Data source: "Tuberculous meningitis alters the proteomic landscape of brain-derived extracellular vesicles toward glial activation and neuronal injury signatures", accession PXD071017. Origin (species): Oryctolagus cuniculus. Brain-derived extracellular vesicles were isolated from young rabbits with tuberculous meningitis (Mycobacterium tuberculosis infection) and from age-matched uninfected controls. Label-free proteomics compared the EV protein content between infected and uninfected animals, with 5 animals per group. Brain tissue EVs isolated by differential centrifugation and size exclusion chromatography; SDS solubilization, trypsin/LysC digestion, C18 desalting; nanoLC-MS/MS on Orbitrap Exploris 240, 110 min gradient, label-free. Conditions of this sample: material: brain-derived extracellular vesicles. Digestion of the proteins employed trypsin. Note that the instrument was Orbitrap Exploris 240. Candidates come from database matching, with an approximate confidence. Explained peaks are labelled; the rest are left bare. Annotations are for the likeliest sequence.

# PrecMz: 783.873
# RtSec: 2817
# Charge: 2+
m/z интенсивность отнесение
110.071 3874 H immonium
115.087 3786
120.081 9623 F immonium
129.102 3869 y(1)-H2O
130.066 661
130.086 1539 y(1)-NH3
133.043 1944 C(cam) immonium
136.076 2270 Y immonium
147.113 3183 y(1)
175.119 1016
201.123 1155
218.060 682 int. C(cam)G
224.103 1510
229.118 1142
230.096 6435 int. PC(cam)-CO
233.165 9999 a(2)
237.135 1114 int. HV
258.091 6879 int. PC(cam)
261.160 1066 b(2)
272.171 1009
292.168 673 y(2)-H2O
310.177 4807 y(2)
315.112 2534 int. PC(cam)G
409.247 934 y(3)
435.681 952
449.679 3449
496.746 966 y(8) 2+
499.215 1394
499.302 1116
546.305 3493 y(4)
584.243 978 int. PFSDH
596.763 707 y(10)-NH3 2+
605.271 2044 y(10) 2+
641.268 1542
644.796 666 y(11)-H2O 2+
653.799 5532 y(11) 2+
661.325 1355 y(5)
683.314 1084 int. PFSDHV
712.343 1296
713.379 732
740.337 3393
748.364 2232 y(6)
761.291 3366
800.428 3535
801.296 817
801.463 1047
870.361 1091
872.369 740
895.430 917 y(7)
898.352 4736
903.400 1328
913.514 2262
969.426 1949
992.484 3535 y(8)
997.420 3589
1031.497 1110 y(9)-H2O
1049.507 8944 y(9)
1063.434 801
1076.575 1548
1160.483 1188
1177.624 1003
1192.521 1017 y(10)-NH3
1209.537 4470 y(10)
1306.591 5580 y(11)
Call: FIPC(cam)GPFSDHVYK
Estimated confidence: secure, 99%
Modified residues: carbamidomethylation on C4; Elemental formula: C74H103N17O19S; Calculated monoisotopic mass: 1565.7337 Da; Taxon: Oryctolagus cuniculus; Precursor neutral mass: 1565.731 Da
Likely also present: VEC(cam)TYISVDQVPR, charge 2, m/z 783.38; its peaks: y(1) 175.119, b(2) 229.118, y(2) 272.171, y(4) 499.302, y(7) 800.428, y(8) 913.514, y(9) 1076.575, y(10) 1177.624